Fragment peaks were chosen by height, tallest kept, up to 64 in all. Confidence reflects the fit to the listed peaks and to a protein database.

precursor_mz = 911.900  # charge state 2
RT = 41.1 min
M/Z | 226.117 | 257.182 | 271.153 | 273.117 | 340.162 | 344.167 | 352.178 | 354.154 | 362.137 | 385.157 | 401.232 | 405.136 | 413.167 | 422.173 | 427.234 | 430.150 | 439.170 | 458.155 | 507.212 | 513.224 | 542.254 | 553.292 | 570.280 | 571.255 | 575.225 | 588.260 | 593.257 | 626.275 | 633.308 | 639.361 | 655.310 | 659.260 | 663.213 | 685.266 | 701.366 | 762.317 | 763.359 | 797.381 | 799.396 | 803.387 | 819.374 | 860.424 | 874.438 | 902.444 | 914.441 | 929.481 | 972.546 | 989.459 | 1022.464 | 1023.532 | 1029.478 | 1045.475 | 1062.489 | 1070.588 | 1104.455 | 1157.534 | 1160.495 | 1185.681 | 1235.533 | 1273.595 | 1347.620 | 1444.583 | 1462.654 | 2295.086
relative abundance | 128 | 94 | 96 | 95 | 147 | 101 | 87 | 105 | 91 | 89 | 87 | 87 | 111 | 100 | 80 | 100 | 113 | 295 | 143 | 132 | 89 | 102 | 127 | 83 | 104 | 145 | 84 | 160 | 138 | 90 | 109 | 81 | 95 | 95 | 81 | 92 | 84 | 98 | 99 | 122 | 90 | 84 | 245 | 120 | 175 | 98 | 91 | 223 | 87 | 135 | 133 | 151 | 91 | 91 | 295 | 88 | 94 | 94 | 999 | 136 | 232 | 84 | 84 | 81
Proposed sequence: GSTDNLMDDIERAVDDG [probable, 90%]
Modified residues: none | Chemical formula: C71H115N21O33S | Calculated mass: 1821.7687 Da | Bond coverage: 7 of 16 | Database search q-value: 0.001 | Protein match: T-complex protein 1 subunit theta (CCT8, P50990) | Position in protein: 379-395 | Taxon: Homo sapiens
Ions assigned:
* 874.438 = y8
* 989.459 = y9
* 1104.455 = y10
* 1235.533 = y11
* 1462.654 = y13
* 588.260 = b6
* 1062.489 = b10
* 1347.620 = b12
* 1444.583 = y13-H2O
* 458.155 = b5-NH3
* 571.255 = b6-NH3

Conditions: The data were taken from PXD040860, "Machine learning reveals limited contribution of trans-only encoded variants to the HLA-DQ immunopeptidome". The analysed material came from Homo sapiens. Conditions of this sample: run type: fraction series; strain: IHW09013; material: HLA-homozygous B lymphoblastoid cells; medium: RPMI with 15% fetal bovine serum and sodium pyruvate; extract: HLA-DQ-bound peptides (SPVL3 antibody affinity eluate); fraction: RP-HPLC fraction 26. No protease was used to prepare these peptides. The peptides were measured on TripleTOF 5600.